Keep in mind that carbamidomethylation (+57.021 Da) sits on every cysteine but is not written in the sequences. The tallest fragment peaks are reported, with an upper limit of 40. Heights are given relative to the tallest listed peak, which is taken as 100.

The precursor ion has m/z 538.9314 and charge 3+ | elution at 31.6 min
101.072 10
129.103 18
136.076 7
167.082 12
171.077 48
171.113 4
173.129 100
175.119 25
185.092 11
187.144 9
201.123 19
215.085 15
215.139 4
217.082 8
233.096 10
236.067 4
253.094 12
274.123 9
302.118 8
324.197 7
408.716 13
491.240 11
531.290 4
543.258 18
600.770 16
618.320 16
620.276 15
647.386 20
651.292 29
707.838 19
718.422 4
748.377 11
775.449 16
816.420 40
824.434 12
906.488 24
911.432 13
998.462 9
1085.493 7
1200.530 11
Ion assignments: y1 175.12, y4 491.24, y5 620.28, y6 748.38, y7 911.43, y8 998.46, y9 1085.49, y9²⁺ 543.26, y10 1200.53, y10²⁺ 600.77, y11²⁺ 651.29, y12²⁺ 707.84, b2 201.12, a2 173.13, internal-IT-CO 187.14, internal-IT 215.14, internal-TD 217.08, immonium Y 136.08
Top hit: TVITDSSYKENAMR (confident)
Calculated monoisotopic mass: 1613.7719 Da | Matched intensity: 51% | Backbone bonds with an ion: 10 of 13 | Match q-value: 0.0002 | Protein match: UDP-glucuronosyltransferase 2A3 (UGT2A3, Q6UWM9) | Organism: Homo sapiens | Residues the ladder does not order: T1-V2, N11-M13

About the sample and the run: Species: Homo sapiens. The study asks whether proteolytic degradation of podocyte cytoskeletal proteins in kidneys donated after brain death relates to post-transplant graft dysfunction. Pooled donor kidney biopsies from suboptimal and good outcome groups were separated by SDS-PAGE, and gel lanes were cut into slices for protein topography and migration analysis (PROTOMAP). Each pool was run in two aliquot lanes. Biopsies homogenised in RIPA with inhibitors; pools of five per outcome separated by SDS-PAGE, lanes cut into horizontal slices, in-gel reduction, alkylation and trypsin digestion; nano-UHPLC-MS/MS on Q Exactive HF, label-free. Recorded for this sample: run type: fraction series; material: kidney cortex biopsy, pooled; fraction: gel slice 12. Proteins were cut into peptides with trypsin. Spectra were acquired on Q Exactive HF.